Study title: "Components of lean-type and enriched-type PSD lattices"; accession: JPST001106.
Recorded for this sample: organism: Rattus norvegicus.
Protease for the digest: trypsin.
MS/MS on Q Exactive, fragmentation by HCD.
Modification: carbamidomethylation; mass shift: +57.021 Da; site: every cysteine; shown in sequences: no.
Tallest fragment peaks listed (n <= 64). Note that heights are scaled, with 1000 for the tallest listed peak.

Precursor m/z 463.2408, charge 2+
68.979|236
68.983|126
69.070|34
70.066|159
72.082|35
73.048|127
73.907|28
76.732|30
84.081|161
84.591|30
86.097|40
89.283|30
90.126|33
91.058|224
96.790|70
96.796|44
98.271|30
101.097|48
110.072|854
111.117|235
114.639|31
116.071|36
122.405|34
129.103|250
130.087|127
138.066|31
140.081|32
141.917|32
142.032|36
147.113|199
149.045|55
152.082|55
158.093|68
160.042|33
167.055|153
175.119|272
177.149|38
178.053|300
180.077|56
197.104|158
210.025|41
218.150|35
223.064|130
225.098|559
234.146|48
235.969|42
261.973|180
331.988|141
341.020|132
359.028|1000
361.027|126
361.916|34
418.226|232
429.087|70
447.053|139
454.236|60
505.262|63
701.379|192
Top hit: HSPVSPSSK
Match probability: 0.98
Modified residues: none
Calculated monoisotopic mass: 924.4665 Da
Bonds covered: 5 of 8
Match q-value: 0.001
Residues the ladder does not order: H1-S2, P3-V4, P6-S7
Fragment ions:
- y1, 147.113
- y2, 234.146
- y4, 418.226
- y5, 505.262
- y7, 701.379
- b2, 225.098
- y1-H2O, 129.103
- y1-NH3, 130.087
- a2, 197.104
- precursor-H2O++, 454.236
- imm P, 70.066
- imm V, 72.082
- imm K-NH3, 84.081
- imm H, 110.072